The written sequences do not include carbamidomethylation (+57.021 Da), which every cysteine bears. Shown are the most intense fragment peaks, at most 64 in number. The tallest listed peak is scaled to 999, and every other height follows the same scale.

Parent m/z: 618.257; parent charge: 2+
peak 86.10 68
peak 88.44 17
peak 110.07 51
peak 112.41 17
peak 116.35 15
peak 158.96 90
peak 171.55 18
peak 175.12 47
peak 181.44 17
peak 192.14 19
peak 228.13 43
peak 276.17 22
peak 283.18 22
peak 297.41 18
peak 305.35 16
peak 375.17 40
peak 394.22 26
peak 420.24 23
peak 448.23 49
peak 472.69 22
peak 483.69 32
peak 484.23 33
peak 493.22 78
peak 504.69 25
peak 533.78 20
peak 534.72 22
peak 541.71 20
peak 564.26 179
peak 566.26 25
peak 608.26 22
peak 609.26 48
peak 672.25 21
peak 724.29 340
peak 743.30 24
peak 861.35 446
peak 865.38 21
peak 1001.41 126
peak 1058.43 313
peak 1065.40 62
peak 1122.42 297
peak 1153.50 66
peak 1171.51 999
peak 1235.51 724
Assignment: IGGM[Oxidation]HCAGCTR - high, 99%
Molecular formula: C46H78N18O16S3 | Monoisotopic mass: 1234.5005 Da | Share of listed intensity explained: 66% | Bonds covered: 9 of 10 | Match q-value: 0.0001 | Measured neutral mass: 1234.499 Da
Peak labels: parent at 1235.51, y7 at 861.35, y6 at 724.29, y10-CH4SO at 1058.43, y10 at 1122.42, y5 at 564.26, y9-CH4SO at 1001.41, y4 at 493.22, immonium L/I at 86.10, y9 at 1065.40, immonium H at 110.07, b5-CH4SO at 448.23, parent-H2O^2 at 609.26, y1 at 175.12, b3 at 228.13, b4 at 375.17, y8^2 at 504.69, b7 at 743.30, y8-CH4SO^2 at 472.69, b6-CH4SO at 608.26, y2 at 276.17, b6 at 672.25

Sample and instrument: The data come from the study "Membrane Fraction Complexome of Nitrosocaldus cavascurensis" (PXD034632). The biological material was derived from Candidatus Nitrosocaldus cavascurensis. The sample: material: cell membrane fraction; medium: freshwater medium with 1 mM ammonium chloride and 1 mM pyruvate; setting: bioreactor batch culture at 68 °C, pH 7.0; extract: n-dodecyl-beta-D-maltoside solubilized membrane proteins, blue-native PAGE gel bands. Enzyme used for proteolysis: trypsin. The mass spectrometer used for acquisition was Q Exactive HF. Multiply charged fragments may be listed at their singly charged m/z, since the data were charge-deconvoluted.